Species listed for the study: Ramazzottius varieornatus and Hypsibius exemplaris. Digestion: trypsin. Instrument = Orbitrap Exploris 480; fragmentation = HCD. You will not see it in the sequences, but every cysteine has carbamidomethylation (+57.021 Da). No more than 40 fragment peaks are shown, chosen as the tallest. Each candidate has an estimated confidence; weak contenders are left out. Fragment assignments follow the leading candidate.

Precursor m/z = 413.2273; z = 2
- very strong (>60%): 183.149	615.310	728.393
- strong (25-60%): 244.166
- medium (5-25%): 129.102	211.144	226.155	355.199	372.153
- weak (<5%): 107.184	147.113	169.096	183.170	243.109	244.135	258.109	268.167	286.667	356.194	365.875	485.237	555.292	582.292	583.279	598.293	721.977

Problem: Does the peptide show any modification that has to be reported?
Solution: No.

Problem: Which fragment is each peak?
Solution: y1-H2O = 129.10; y1 = 147.11; a2 = 183.15; b2 = 211.14; y2-H2O = 226.16; int. GGQ = 243.11; y2 = 244.17; int. QE = 258.11; b3 = 268.17; y3-H2O = 355.20; int. LGGQ = 356.19; int. GGQE = 372.15; b6 = 582.29; y6 = 615.31; y7 = 728.39

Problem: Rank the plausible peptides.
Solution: PLGGQEPK (very high)

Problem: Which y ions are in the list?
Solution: y1, y2, y6 and y7.

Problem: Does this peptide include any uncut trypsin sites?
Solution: No missed cleavages.

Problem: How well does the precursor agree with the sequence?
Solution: Expected m/z 413.2269; deviation +1.0 ppm.

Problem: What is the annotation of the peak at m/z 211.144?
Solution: m/z: 211.144 | Ion: b2 | Description: the first 2 residues (PL), charge 1+